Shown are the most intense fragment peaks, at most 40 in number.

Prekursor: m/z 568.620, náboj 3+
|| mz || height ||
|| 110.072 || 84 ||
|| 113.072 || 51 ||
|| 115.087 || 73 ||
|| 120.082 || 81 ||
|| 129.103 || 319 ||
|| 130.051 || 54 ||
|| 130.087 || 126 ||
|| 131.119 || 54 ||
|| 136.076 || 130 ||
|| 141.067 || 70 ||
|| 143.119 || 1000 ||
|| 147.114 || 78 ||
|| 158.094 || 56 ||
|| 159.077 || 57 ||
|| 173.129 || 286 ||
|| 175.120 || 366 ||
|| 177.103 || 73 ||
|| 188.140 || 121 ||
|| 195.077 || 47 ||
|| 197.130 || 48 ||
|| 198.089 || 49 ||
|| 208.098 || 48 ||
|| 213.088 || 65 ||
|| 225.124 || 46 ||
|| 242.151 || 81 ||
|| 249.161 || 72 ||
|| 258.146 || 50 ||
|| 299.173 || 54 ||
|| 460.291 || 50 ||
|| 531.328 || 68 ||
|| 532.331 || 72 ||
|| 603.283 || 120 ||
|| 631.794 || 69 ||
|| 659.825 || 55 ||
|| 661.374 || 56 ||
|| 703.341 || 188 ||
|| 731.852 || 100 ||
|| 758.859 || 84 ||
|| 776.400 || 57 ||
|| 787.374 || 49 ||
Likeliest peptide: LQSIGTE[+57.0215]NTEENRR
Estimated confidence: 25%
Next best: none found
Precursor neutral mass: 1702.838 Da
Labelled peaks: 175.120 is y1; 603.283 is y9^2+; 731.852 is y12^2+; 242.151 is b2; 631.794 is y10^2+; 158.094 is y1-17; 258.146 is int SIG; 787.374 is y6-17; 225.124 is b2-17

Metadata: Sample origin: Homo sapiens. Experimental condition: material: post-mortem brain sections (striatum and midbrain, pooled); extract: streptavidin bead capture of BAR-biotinylated proteins. The protein sample was treated with trypsin for digestion. Fragmentation was carried out by HCD, with Orbitrap Fusion as the instrument.